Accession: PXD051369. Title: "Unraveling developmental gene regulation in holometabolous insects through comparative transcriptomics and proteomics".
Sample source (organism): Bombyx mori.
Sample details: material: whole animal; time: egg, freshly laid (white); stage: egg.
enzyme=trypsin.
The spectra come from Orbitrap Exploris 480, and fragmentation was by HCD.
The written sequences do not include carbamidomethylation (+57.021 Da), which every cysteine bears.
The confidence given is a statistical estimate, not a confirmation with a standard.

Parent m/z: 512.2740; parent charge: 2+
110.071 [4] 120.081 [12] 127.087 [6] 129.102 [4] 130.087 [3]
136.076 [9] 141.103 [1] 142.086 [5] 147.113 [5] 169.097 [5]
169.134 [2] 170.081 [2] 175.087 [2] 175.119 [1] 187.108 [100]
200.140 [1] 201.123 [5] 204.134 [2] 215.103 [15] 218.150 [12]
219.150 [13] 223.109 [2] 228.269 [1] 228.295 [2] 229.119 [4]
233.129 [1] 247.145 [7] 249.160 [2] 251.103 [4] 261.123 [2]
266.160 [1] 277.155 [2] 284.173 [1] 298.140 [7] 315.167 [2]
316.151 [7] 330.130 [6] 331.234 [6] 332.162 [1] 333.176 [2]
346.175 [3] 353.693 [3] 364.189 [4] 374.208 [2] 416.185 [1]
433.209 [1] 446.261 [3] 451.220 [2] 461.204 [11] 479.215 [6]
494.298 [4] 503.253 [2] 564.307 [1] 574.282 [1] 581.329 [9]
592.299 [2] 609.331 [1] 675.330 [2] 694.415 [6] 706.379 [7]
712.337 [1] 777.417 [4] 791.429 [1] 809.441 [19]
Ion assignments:
y(1) +K 147.113
y(2) +A 218.150
y(3) +I 331.234
y(4) +Y 494.298
y(5) +S 581.329
y(6) +L 694.415
y(7) +D 809.441
b(2) +DV 215.103
b(3) +D 330.130
y(1)-H2O 129.102
y(1)-NH3 130.087
y(2)-H2O 200.140
y(2)-NH3 201.123
y(5)-NH3 564.307
y(7)-H2O 791.429
a(2) 187.108
internal-SY-CO 223.109
internal-DL 229.119
internal-YI-CO 249.160
internal-SY 251.103
internal-YI 277.155
internal-DLS-H2O 298.140
internal-DLS 316.151
internal-LSY-H2O 346.175
internal-LSY 364.189
internal-DLSY 479.215
immonium Y 136.076
Likeliest peptide: DVDLSYIAK (prob. 0.99)
Calculated mass: 1022.5284 Da
Explained intensity: 68%
Cleavages seen: 7 of 8
From protein: vesicle-fusing ATPase (ter94, Q2V0H5)
Taxon: Bombyx mori
Probable co-eluting peptide: VFAPYLEGK (2+), giving y(2) 204.134, b(2) 247.145, y(3) 333.176, y(4) 446.261, y(6) 706.379, y(7) 777.417